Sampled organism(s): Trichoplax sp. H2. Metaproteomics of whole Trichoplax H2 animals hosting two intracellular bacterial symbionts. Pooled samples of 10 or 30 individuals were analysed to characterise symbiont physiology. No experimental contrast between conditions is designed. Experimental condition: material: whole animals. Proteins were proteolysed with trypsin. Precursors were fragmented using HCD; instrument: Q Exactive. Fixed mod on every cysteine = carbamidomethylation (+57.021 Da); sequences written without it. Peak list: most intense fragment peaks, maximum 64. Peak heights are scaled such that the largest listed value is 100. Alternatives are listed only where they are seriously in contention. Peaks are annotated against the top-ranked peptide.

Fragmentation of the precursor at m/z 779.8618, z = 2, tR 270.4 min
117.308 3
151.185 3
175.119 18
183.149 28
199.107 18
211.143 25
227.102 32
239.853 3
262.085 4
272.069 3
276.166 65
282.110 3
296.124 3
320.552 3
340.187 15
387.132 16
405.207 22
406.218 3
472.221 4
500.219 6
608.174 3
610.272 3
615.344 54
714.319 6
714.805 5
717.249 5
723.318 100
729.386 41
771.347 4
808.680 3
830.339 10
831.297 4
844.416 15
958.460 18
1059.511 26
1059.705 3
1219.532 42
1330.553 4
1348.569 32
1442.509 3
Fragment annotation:
175.119,y1
276.166,y2
405.207,y3
615.344,y5
729.386,y6
844.416,y7
958.460,y8
1059.511,y9
1219.532,y10
610.272,y10^2
1348.569,y11
723.318,y12^2
211.143,b2
340.187,b3
500.219,b4
830.339,b7
1330.553,y11-H2O
714.319,y12-H2O^2
714.805,y12-NH3^2
183.149,a2
472.221,a4
771.347,p-NH3^2
199.107,PE-CO internal
227.102,PE internal
262.085,CT internal
387.132,PEC internal
717.249,PECTND internal
What it could be:
- LPECTNDNPIETR 99%
Modifications: only the fixed ones | Molecular formula: C63H103N19O25S | Calculated mass: 1557.7093 Da | Precursor mass error: -0.2 ppm | Share of listed intensity explained: 94% | Bond coverage: 11 of 12 | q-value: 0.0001 | Source protein: Sodium/potassium-transporting ATPase subunit alpha (TRIADDRAFT_63163, B3RIH3) | Order not fixed by the main ion series: P9-I10